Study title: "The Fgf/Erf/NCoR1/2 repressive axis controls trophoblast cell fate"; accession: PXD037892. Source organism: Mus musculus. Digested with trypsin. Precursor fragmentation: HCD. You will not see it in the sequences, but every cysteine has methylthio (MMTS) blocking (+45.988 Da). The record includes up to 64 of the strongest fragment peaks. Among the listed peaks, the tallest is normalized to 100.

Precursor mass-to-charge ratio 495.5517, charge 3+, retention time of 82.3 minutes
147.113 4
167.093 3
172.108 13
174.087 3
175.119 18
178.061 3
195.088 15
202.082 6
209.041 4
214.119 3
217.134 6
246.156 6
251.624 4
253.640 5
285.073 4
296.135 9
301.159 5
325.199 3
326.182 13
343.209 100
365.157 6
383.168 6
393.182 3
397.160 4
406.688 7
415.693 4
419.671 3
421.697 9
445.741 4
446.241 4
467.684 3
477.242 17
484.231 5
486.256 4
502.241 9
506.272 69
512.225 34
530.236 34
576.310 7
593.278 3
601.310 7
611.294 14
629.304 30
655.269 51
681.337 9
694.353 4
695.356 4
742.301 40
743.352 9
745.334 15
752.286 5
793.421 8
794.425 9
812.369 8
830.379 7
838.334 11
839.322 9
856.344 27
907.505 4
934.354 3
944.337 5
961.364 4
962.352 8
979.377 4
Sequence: GHTSFVNSCYPAR, 99%
Monoisotopic mass: 1483.6337 Da | Precursor mass error: -0.3 ppm | Backbone bonds with an ion: 11 of 12 | From protein: U5 small nuclear ribonucleoprotein 40 kDa protein (Snrnp40, Q6PE01) | Protein positions: 150-162 | Measured neutral mass: 1483.633 Da | Residues the ladder does not order: G1-H2
Explained peaks: {"167.093": "a2", "172.108": "y3²⁺", "174.087": "int. NS-CO", "175.119": "y1", "195.088": "b2", "202.082": "int. NS", "214.119": "int. VN", "246.156": "y2", "253.640": "y4²⁺", "296.135": "b3", "325.199": "y3-H2O", "326.182": "y3-NH3", "343.209": "y3", "365.157": "b4-H2O", "383.168": "b4", "406.688": "b8-H2O²⁺", "415.693": "b8²⁺", "419.671": "y7-H2O²⁺", "502.241": "a5", "506.272": "y4", "512.225": "b5-H2O", "530.236": "b5", "601.310": "a6", "611.294": "b6-H2O", "629.304": "b6", "655.269": "y5", "742.301": "y6", "743.352": "b7", "812.369": "b8-H2O", "830.379": "b8", "838.334": "y7-H2O", "839.322": "y7-NH3", "856.344": "y7", "961.364": "b9-H2O", "962.352": "b9-NH3", "979.377": "b9"}